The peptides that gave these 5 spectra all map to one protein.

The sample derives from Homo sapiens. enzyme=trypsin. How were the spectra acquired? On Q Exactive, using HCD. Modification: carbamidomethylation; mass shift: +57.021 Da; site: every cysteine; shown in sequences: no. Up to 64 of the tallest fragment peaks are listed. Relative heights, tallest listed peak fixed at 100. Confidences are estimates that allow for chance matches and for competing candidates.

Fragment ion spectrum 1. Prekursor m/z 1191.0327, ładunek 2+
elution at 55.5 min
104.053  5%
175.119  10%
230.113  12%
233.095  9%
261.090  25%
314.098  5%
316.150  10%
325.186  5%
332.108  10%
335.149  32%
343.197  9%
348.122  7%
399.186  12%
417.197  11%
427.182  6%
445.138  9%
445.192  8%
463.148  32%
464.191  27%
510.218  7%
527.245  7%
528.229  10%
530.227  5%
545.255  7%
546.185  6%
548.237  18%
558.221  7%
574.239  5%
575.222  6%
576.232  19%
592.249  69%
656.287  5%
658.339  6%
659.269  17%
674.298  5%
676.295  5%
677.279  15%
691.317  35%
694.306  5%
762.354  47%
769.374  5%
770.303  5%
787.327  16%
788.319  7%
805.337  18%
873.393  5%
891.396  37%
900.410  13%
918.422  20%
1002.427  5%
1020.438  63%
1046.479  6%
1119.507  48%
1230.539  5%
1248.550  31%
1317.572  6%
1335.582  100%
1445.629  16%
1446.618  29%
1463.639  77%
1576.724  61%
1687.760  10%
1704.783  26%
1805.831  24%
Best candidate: MESDLTQLQSEVEEAVQECR
Confidence: very high, 99%
Peak identities: 175.119: y1, 335.149: y2, 464.191: y3, 592.249: y4, 691.317: y5, 762.354: y6, 891.396: y7, 1020.438: y8, 1119.507: y9, 1248.550: y10, 1335.582: y11, 1463.639: y12, 1576.724: y13, 1704.783: y14, 1805.831: y15, 261.090: b2, 348.122: b3, 463.148: b4, 576.232: b5, 677.279: b6, 805.337: b7, 918.422: b8, 1046.479: b9, 574.239: y4-18, 575.222: y4-17, 674.298: y5-17, 873.393: y7-18, 1002.427: y8-18, 1230.539: y10-18, 1317.572: y11-18, 1445.629: y12-18, 1446.618: y12-17, 1687.760: y14-17, 445.138: b4-18, 558.221: b5-18, 659.269: b6-18, 787.327: b7-18, 900.410: b8-18, 233.095: a2, 548.237: a5, 230.113: TQ internal, 314.098: ESD-18 internal, 316.150: SDL internal, 325.186: LTQ-18 internal, 332.108: ESD internal, 343.197: LTQ internal, 417.197: SDLT internal, 445.192: ESDL internal, 104.053: imm. M

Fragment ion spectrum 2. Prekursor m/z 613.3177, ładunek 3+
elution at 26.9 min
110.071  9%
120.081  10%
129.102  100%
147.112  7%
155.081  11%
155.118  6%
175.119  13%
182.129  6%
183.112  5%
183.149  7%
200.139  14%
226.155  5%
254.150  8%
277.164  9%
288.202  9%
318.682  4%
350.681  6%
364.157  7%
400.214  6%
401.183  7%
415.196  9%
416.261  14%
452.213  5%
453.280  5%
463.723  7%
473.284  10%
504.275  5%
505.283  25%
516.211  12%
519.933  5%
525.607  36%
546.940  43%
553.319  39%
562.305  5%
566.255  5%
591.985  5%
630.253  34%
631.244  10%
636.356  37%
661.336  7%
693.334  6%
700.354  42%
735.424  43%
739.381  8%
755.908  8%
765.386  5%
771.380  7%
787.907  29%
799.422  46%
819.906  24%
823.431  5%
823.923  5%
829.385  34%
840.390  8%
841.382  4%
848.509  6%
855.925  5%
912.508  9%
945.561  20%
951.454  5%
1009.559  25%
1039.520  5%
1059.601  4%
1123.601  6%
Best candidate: KAPGVM[Oxidation]DNPLVM[Oxidation]HQLR
Confidence: very high, 99%
Peak identities: 175.119: y1, 288.202: y2, 416.261: y3, 553.319: y4, 277.164: y4^2, 700.354: y5, 350.681: y5^2, 799.422: y6, 400.214: y6^2, 912.508: y7, 1009.559: y8, 505.283: y8^2, 1123.601: y9, 562.305: y9^2, 693.334: y11^2, 771.380: y13^2, 819.906: y14^2, 546.940: y14^3, 200.139: b2, 453.280: b5, 829.385: b8, 415.196: b8^2, 463.723: b9^2, 1039.520: b10, 636.356: y5-64, 318.682: y5-64^2, 735.424: y6-64, 848.509: y7-64, 945.561: y8-64, 473.284: y8-64^2, 1059.601: y9-64, 661.336: y11-64^2, 739.381: y13-64^2, 787.907: y14-64^2, 182.129: b2-18, 183.112: b2-17, 765.386: b8-64, 591.985: prec-64^3, 155.081: PG internal, 254.150: PGV internal, 401.183: PGVM[Oxidation] internal, 516.211: PGVM[Oxidation]D internal, 630.253: PGVM[Oxidation]DN internal, 110.071: imm. H

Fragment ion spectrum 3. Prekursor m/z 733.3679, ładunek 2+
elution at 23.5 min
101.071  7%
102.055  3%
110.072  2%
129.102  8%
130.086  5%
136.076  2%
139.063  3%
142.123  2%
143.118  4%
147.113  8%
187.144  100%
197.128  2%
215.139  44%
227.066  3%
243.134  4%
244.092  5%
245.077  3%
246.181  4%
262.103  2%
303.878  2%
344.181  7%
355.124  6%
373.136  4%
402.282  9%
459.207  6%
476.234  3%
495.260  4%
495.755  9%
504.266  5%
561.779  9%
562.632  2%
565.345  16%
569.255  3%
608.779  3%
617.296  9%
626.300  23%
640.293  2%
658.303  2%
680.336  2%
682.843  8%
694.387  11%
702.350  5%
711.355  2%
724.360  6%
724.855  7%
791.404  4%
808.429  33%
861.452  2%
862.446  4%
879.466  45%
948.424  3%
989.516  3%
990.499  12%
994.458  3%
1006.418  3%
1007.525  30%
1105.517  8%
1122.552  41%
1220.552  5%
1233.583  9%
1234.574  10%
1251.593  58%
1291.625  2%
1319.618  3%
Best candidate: TLEDQANEYRVK
Confidence: very high, 99%
Peak identities: 147.113: y1, 246.181: y2, 402.282: y3, 565.345: y4, 694.387: y5, 808.429: y6, 879.466: y7, 1007.525: y8, 504.266: y8^2, 1122.552: y9, 561.779: y9^2, 1251.593: y10, 626.300: y10^2, 682.843: y11^2, 215.139: b2, 344.181: b3, 459.207: b4, 658.303: b6, 1220.552: b10, 1319.618: b11, 129.102: y1-18, 130.086: y1-17, 791.404: y6-17, 861.452: y7-18, 862.446: y7-17, 989.516: y8-18, 990.499: y8-17, 495.260: y8-18^2, 495.755: y8-17^2, 1105.517: y9-17, 1233.583: y10-18, 1234.574: y10-17, 617.296: y10-18^2, 197.128: b2-18, 569.255: b5-18, 640.293: b6-18, 187.144: a2, 1291.625: a11, 724.360: prec-18^2, 724.855: prec-17^2, 227.066: ED-18 internal, 243.134: LE internal, 244.092: DQ internal, 245.077: ED internal, 355.124: EDQ-18 internal, 373.136: EDQ internal, 101.071: imm. Q, 102.055: imm. E, 136.076: imm. Y

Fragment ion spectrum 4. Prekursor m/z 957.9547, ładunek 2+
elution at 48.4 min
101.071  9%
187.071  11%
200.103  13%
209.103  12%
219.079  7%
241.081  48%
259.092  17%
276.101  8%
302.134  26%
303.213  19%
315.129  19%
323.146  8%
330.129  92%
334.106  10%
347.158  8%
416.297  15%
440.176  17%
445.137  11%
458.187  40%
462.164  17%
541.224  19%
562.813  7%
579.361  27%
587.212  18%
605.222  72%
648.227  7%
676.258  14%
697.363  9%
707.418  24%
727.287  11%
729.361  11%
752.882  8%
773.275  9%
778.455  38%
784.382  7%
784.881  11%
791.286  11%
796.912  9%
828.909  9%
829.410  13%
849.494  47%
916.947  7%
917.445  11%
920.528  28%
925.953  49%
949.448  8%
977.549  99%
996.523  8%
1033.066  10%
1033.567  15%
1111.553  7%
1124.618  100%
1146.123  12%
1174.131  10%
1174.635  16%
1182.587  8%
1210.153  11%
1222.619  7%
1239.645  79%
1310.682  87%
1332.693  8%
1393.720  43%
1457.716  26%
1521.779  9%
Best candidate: [Acetyl]-TDAQM[Oxidation]ADFGAAAQYLRK
Confidence: very high, 99%
Peak identities: 303.213: y2, 416.297: y3, 579.361: y4, 707.418: y5, 778.455: y6, 849.494: y7, 920.528: y8, 977.549: y9, 1124.618: y10, 562.813: y10^2, 1239.645: y11, 1310.682: y12, 1457.716: y13, 729.361: y13^2, 828.909: y15^2, 259.092: b2, 330.129: b3, 458.187: b4, 605.222: b5, 676.258: b6, 791.286: b7, 1222.619: y11-17, 1393.720: y13-64, 697.363: y13-64^2, 1521.779: y14-64, 784.382: y14-18^2, 784.881: y14-17^2, 796.912: y15-64^2, 241.081: b2-18, 440.176: b4-18, 541.224: b5-64, 587.212: b5-18, 727.287: b7-64, 773.275: b7-18, 302.134: a3, 925.953: prec-64^2, 187.071: DA internal, 200.103: AQ internal, 219.079: M[Oxidation]A internal, 276.101: QM[Oxidation] internal, 315.129: DAQ internal, 334.106: M[Oxidation]AD internal, 462.164: DAQM[Oxidation] internal, 101.071: imm. Q, 829.410: y15^2 isotope

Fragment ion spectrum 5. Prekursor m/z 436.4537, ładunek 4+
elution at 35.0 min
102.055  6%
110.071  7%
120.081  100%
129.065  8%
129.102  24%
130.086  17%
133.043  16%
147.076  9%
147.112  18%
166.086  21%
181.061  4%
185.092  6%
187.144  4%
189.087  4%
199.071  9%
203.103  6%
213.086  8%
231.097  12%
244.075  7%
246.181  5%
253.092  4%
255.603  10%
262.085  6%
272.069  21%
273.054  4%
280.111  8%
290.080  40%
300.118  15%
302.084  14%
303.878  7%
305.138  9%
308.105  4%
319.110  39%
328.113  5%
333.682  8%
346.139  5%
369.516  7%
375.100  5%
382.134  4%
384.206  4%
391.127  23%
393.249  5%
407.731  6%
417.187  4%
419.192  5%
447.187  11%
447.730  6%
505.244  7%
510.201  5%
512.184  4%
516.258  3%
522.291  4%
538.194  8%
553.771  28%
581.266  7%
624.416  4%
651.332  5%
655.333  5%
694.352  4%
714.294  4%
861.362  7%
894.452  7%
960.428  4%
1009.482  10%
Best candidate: TECFVPDDKEEFVK
Confidence: very high, 99%
Peak identities: 147.112: y1, 246.181: y2, 393.249: y3, 522.291: y4, 651.332: y5, 894.452: y7, 447.730: y7^2, 1009.482: y8, 505.244: y8^2, 553.771: y9^2, 369.516: y9^3, 231.097: b2, 391.127: b3, 538.194: b4, 129.102: y1-18, 130.086: y1-17, 213.086: b2-18, 203.103: a2, 510.201: a4, 262.085: EC-28 internal, 272.069: EC-18 internal, 280.111: CF-28 internal, 290.080: EC internal, 308.105: CF internal, 328.113: PDD internal, 714.294: PDDKEE internal, 102.055: imm. E, 120.081: imm. F, 133.043: imm. C(cam)

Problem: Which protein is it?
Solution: Myosin-6 (MYH6, P13533).